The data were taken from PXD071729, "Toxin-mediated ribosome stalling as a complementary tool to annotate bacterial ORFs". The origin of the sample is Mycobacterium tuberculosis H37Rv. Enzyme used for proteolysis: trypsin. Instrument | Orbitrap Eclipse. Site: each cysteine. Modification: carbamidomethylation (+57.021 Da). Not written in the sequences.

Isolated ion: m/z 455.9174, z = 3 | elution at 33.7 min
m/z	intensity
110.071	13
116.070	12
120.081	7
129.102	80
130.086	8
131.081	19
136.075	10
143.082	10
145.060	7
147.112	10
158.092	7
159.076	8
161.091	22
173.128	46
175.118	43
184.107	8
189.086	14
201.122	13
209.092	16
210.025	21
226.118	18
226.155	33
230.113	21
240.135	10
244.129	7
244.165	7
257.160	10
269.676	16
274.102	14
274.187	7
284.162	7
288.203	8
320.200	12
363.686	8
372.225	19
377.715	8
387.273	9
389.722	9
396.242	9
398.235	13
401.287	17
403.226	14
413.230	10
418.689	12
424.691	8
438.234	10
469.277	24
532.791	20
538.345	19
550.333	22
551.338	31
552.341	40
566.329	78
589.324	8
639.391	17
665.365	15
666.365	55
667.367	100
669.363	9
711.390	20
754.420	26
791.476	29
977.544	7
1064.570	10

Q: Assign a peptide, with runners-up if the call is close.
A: TSLSGEPKPPPQK
Confidence: 0.99

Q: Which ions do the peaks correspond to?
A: y1 at 147.112, y3 at 372.225, y4 at 469.277, y5 at 566.329, y7 at 791.476, y7++ at 396.242, y9 at 977.544, y10 at 1064.570, y10++ at 532.791, y11++ at 589.324, b2 at 189.086, y1-H2O at 129.102, y1-NH3 at 130.086, y2-H2O at 257.160, b3-H2O at 284.162, a2 at 161.091, int SGE at 274.102

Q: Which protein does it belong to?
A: 3-hydroxyacyl-thioester dehydratase X (htdX, O53664), residues 151 to 163.

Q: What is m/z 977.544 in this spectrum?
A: The ion y9 gives the peak at m/z 977.544; it corresponds to the last 9 residues (GEPKPPPQK), charge 1+.